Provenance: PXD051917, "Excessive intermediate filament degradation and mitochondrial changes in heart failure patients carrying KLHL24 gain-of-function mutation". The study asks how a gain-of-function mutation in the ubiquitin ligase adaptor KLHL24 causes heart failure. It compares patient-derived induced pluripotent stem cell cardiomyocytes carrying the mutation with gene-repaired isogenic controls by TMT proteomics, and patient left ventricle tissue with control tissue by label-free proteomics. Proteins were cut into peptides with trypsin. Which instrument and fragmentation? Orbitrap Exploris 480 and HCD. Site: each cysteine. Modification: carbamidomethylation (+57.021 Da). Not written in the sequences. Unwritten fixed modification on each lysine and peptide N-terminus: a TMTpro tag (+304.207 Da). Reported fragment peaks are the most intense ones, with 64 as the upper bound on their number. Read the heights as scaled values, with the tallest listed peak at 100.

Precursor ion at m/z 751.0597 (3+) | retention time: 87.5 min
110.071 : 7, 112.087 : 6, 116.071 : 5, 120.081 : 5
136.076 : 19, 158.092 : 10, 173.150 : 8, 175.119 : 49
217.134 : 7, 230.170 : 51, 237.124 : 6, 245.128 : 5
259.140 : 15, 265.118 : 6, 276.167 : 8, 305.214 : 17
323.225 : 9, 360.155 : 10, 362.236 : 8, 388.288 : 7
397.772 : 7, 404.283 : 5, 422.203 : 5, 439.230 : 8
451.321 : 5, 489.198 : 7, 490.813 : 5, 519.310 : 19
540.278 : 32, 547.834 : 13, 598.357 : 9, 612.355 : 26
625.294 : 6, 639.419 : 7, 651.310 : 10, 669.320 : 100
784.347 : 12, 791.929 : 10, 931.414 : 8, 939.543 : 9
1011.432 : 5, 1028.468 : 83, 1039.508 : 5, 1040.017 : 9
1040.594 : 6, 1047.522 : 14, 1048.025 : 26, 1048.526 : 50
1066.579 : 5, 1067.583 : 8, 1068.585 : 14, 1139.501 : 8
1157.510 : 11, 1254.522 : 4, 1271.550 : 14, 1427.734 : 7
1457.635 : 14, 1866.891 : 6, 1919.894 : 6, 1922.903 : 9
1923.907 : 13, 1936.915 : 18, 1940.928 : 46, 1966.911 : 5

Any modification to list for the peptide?
None to report.

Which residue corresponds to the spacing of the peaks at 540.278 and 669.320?
The interval measures 129.042 and matches glutamate (E), residue mass 129.043.

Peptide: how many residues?
Length: 13 residues.

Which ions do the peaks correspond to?
112.09 = imm(R-NH3), 120.08 = imm(F), 136.08 = imm(Y), 158.09 = y1-NH3, 175.12 = y1, 217.13 = int. PF-CO, 237.12 = int. TY-CO, 245.13 = int. PF, 259.14 = y2-NH3, 265.12 = int. TY, 276.17 = y2, 305.21 = tag ion, 360.16 = int. PFD, 362.24 = b1, 397.77 = b2 2+, 422.20 = y3-NH3, 439.23 = y3, 489.20 = int. EPFD, 490.81 = b3 2+, 540.28 = y4, 547.83 = b4 2+, 612.36 = b5 2+, 651.31 = y5-H2O, 669.32 = y5, 784.35 = y6, 791.93 = b8 2+, 931.41 = y7, 1011.43 = y8-NH3, 1028.47 = y8, 1139.50 = y9-H2O, 1157.51 = y9, 1254.52 = y10-NH3, 1271.55 = y10, 1457.64 = y11

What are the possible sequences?
GKWNEPFDETYTR [near certain]

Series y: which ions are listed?
y1, y2, y3, y4, y5, y6, y7, y8, y9, y10 and y11.